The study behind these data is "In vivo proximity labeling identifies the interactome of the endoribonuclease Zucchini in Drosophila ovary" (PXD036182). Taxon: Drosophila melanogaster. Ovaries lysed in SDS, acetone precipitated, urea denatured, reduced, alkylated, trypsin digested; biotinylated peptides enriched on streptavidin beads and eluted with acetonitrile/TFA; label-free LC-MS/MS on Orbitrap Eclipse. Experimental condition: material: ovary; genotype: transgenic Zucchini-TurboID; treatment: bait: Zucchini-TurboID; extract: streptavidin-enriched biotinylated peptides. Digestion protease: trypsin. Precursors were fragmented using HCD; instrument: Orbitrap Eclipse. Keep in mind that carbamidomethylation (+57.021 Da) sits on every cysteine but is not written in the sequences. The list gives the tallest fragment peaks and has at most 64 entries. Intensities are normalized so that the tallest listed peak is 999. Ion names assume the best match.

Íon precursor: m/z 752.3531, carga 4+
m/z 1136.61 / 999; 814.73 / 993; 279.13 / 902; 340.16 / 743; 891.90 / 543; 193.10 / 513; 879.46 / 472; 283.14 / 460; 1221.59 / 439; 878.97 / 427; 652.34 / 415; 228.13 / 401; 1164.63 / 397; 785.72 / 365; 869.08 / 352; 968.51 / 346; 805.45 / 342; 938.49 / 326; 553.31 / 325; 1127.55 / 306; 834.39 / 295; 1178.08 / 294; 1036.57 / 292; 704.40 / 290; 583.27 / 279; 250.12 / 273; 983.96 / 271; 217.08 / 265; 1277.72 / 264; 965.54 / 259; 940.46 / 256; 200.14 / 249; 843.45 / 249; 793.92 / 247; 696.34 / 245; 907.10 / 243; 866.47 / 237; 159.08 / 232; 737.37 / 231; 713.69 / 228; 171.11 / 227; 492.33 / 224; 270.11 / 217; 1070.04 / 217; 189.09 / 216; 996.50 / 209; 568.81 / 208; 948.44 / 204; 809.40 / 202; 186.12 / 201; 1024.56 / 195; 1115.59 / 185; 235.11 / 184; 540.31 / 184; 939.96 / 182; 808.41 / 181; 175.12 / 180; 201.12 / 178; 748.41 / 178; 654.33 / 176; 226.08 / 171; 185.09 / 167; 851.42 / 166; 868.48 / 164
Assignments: 159.08 b2+, 175.12 y1+, 270.11 b3-H2O+, 340.16 y5-NH3++, 583.27 y4+, 696.34 y5+, 713.69 y17+++, 785.72 y19+++, 814.73 y20+++, 869.08 y21+++, 907.10 y22+++, 938.49 y8+, 939.96 y15++, 940.46 y15++ isotope, 996.50 y16++, 1070.04 y17++, 1127.55 y18++, 1178.08 y19++, 1221.59 y20++
Assignment: ASENYSTDFIYRLYSEEGKGLFTCR - 99%
Modified residues: only the fixed ones
Intensity explained: 32%
Bonds covered: 13 of 24
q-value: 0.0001
Neutral mass: 3005.383 Da